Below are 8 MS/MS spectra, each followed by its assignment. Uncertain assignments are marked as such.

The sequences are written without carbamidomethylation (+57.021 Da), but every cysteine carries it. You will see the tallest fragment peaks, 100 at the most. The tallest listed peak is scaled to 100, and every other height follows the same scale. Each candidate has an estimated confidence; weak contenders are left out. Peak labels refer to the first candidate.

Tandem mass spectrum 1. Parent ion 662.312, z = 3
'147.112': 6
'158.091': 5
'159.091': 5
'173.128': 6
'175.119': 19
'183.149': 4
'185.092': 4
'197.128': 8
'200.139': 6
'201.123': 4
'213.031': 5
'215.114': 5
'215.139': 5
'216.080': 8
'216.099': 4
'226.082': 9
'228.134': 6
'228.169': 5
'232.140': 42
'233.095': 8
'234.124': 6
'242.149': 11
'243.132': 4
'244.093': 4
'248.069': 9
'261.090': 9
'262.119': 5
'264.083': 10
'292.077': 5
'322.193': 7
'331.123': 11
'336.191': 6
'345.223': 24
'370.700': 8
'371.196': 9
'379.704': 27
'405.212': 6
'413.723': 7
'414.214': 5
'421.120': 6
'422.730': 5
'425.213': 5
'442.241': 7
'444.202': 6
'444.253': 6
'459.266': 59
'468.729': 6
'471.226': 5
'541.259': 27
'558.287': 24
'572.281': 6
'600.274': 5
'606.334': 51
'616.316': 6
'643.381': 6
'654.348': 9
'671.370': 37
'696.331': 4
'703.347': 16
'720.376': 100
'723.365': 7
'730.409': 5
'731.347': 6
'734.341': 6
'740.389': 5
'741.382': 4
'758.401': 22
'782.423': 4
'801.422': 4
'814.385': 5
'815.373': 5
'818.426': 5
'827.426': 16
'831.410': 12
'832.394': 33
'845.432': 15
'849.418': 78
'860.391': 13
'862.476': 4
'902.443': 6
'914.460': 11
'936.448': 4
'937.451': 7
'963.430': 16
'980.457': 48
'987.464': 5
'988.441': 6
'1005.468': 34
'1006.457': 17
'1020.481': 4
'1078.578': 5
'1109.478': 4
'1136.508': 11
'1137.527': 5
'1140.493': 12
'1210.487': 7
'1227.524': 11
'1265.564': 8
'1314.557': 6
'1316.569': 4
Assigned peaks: 175.119: y1, 232.140: y2, 345.223: y3, 459.266: y4, 606.334: y5, 720.376: y6, 849.418: y7, 425.213: y7 2+, 980.457: y8, 1140.493: y9, 1227.524: y10, 1314.557: y11, 228.169: b2, 558.287: b5, 671.370: b6, 336.191: b6 2+, 758.401: b7, 379.704: b7 2+, 845.432: b8, 1005.468: b9, 1136.508: b10, 158.091: y1-NH3, 215.114: y2-NH3, 442.241: y4-NH3, 703.347: y6-NH3, 831.410: y7-H2O, 832.394: y7-NH3, 963.430: y8-NH3, 1210.487: y10-NH3, 541.259: b5-NH3, 654.348: b6-NH3, 740.389: b7-H2O, 741.382: b7-NH3, 370.700: b7-H2O 2+, 371.196: b7-NH3 2+, 827.426: b8-H2O, 414.214: b8-H2O 2+, 987.464: b9-H2O, 988.441: b9-NH3, 643.381: a6, 730.409: a7, 173.128: int(VT-CO), 200.139: int(NI-CO), 201.123: int(VT), 216.099: int(EN-CO), 226.082: int(EN-H2O), 228.134: int(NI), 233.095: int(ME-CO), 234.124: int(NF-CO), 244.093: int(EN), 248.069: int(SC), 261.090: int(ME), 262.119: int(NF), 264.083: int(CM-CO), 292.077: int(CM), 331.123: int(TDN), 421.120: int(CME), 444.202: int(TDNI), 1006.457: b9 isotope, 1137.527: b10 isotope
ID: KVTDNISSCMENFNLGR - 99%
Modifications: only the fixed ones
Molecular formula: C81H133N25O29S2
Bonds covered: 13 of 16
Organism: Homo sapiens

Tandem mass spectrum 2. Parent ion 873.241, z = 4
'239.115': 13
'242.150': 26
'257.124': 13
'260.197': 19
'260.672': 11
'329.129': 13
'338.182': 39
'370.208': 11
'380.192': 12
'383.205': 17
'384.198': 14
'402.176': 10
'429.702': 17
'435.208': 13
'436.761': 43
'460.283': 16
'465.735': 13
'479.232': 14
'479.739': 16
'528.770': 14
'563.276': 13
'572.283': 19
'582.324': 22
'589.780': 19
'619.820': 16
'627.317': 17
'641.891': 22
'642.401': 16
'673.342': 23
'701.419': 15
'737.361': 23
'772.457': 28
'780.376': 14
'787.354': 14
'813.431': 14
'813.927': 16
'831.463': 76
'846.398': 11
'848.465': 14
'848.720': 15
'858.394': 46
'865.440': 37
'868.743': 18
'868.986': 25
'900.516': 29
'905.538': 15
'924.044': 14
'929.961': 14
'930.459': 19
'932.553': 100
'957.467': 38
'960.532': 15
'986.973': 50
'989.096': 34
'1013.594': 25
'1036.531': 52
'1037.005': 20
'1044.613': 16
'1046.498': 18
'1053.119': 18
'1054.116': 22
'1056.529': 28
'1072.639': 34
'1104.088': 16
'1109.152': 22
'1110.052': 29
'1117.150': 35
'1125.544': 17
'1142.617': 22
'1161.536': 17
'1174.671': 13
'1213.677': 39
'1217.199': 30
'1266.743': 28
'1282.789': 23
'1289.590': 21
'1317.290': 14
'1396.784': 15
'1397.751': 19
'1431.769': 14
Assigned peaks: 260.197: y2, 831.463: y7, 1072.639: y9, 1282.789: y11, 641.891: y11 2+, 932.553: y16 2+, 989.096: y17 2+, 1053.119: y18 2+, 1117.150: y19 2+, 1217.199: y21 2+, 1266.743: y22 2+, 338.182: b3, 627.317: b6, 787.354: b7, 858.394: b8, 429.702: b8 2+, 957.467: b9, 479.232: b9 2+, 1056.529: b10, 528.770: b10 2+, 572.283: b11 2+, 813.431: b15 2+, 1104.088: b20 2+, 924.044: y16-NH3 2+, 1044.613: y18-NH3 2+, 1125.544: b11-H2O, 563.276: b11-H2O 2+, 619.820: b12-H2O 2+, 868.743: prec-NH3 4+, 239.115: int(HT), 242.150: int(LQ), 257.124: int(QQ), 370.208: int(LQQ), 402.176: int(ACAV), 582.324: int(PEKLN), 479.739: b9 2+ isotope, 642.401: y11 2+ isotope, 813.927: b15 2+ isotope, 868.986: prec-NH3 4+ isotope
ID: VHTFAACAVVSLQQLPEKLNPIIKPLMETIK at M+1 - 99%
Modifications: only the fixed ones
Molecular formula: C159H266N40O43S2
Bonds covered: 15 of 30
Organism: Homo sapiens

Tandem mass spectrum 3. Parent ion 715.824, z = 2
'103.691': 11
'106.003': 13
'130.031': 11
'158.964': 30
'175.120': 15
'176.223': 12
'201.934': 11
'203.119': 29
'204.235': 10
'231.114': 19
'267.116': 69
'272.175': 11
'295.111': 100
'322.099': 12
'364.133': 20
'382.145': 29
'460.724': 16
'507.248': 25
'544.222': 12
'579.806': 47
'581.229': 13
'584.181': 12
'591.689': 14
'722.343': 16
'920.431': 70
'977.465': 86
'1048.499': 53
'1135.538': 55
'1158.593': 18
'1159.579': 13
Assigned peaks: 175.120: y1, 507.248: y5, 722.343: y8, 920.431: y10, 460.724: y10 2+, 977.465: y11, 1048.499: y12, 1135.538: y13, 295.111: b2, 382.145: b3, 231.114: b2-CH4SO, 364.133: b3-H2O, 267.116: a2
ID: M[Oxidation]FSAGPTGSASSSAR at M+1 - 99%
Modifications: oxidation on M1
Molecular formula: C57H92N18O23S
Bonds covered: 7 of 14
Organism: Homo sapiens

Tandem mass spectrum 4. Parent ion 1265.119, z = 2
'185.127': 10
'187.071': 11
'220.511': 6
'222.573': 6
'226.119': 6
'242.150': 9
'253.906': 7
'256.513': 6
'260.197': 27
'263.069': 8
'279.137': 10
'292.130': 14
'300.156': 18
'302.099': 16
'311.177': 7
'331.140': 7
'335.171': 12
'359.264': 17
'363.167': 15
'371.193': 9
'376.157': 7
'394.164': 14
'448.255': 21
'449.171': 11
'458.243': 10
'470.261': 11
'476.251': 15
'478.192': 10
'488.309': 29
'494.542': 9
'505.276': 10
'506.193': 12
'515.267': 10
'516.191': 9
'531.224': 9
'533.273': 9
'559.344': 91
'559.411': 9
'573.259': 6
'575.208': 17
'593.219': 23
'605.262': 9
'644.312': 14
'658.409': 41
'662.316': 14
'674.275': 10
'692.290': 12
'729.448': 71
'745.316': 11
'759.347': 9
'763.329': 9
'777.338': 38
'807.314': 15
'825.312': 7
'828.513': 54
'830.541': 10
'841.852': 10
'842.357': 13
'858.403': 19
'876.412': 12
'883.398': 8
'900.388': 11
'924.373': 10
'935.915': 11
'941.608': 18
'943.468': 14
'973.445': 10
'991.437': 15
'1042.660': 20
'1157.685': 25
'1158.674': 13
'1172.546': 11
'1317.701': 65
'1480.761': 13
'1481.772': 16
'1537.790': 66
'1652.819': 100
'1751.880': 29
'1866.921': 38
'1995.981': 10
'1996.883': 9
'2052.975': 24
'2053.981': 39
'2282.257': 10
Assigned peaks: 260.197: y2, 359.264: y3, 488.309: y4, 559.344: y5, 658.409: y6, 729.448: y7, 828.513: y8, 941.608: y9, 1042.660: y10, 1157.685: y11, 1317.701: y12, 1480.761: y13, 1537.790: y14, 1652.819: y15, 1751.880: y16, 1866.921: y17, 1995.981: y18, 2052.975: y19, 1172.546: y22 2+, 185.127: b2, 476.251: b5, 533.273: b6, 662.316: b7, 777.338: b8, 876.412: b9, 991.437: b10, 311.177: b4-H2O, 458.243: b5-H2O, 515.267: b6-H2O, 644.312: b7-H2O, 759.347: b8-H2O, 858.403: b9-H2O, 973.445: b10-H2O, 448.255: a5, 505.276: a6, 187.071: int(GE), 242.150: int(AVA), 292.130: int(SGF), 300.156: int(VAE), 302.099: int(GED), 363.167: int(ASGF), 371.193: int(AVAE), 449.171: int(FGED), 1158.674: y11 isotope, 1481.772: y13 isotope, 2053.981: y19 isotope
ID: LASGFGEDVDGYCDTIVAVAEVIK at M+1 - 99%
Modifications: only the fixed ones
Molecular formula: C111H174N26O39S
Bonds covered: 19 of 23
Organism: Homo sapiens

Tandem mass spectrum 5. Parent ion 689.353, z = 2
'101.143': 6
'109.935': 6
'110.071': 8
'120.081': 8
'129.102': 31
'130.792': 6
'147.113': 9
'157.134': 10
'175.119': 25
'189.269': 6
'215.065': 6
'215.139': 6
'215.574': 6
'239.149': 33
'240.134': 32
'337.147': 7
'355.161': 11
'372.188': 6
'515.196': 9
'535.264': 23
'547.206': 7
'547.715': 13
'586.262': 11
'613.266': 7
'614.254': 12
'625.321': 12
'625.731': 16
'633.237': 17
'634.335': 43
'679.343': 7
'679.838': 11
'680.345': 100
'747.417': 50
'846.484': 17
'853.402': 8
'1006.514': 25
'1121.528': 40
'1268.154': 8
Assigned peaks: 175.119: y1, 535.264: y4, 634.335: y5, 747.417: y6, 846.484: y7, 1006.514: y8, 625.321: y10 2+, 372.188: b3, 239.149: b2-H2O, 240.134: b2-NH3, 355.161: b3-NH3, 515.196: b4-NH3, 614.254: b5-NH3, 680.345: prec-H2O 2+
ID: QKDCVIVTCVR - 99%
Modifications: only the fixed ones
Molecular formula: C56H100N18O18S2
Bonds covered: 7 of 10
Organism: Homo sapiens

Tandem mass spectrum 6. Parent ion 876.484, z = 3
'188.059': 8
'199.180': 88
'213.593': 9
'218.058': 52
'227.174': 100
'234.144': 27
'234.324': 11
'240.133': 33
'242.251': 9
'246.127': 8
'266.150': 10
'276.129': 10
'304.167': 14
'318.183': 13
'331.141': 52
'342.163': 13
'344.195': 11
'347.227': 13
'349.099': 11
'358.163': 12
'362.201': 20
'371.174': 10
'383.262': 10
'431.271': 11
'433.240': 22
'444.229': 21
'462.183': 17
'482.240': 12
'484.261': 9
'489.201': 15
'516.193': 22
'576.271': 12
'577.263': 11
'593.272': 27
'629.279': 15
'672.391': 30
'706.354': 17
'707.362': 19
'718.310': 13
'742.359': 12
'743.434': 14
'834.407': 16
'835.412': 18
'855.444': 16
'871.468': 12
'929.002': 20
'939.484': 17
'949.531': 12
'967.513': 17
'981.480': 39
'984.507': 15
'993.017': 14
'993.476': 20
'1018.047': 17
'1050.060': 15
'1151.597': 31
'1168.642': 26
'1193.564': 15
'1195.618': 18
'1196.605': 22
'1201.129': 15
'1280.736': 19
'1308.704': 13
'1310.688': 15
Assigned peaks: none made
ID: no reliable match

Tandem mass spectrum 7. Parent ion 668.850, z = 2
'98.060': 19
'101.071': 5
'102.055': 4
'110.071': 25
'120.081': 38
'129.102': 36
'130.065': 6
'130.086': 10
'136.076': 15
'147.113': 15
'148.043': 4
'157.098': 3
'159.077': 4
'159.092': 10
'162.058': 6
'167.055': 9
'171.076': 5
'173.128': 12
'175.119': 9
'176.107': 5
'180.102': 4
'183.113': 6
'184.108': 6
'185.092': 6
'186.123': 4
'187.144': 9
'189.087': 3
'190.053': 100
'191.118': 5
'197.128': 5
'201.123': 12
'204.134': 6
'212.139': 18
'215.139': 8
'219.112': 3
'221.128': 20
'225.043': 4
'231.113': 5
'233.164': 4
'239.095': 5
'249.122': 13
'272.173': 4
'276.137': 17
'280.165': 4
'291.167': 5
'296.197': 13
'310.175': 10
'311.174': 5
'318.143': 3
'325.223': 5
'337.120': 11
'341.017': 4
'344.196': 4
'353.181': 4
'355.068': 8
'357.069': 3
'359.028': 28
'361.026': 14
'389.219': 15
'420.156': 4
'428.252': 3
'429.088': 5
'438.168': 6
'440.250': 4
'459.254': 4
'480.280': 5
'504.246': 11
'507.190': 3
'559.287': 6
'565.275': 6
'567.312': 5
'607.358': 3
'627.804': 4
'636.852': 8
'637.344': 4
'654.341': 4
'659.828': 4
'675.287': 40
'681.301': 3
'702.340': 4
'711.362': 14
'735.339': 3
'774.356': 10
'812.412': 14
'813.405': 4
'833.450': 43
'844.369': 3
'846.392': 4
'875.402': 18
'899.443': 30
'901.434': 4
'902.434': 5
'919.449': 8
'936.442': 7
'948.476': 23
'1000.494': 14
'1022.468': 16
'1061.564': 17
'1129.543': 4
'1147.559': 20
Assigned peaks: none made
ID: no confident match

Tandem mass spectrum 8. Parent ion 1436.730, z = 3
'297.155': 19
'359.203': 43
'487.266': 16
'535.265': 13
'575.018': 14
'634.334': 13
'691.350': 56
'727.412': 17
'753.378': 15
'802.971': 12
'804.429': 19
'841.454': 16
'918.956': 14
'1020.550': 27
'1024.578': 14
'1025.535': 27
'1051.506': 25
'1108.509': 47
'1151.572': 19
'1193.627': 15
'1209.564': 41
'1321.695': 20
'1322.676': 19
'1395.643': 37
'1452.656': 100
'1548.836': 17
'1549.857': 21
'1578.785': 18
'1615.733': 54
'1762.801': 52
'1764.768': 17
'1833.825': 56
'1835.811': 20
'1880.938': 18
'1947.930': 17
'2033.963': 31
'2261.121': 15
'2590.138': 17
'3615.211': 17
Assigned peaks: none made
ID: no confident match

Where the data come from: The analysed material came from Homo sapiens. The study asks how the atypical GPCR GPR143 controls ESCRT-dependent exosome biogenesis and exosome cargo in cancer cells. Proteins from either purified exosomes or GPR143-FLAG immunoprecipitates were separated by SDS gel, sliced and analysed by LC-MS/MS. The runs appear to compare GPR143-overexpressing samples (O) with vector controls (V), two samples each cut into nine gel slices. The instrument was Q Exactive.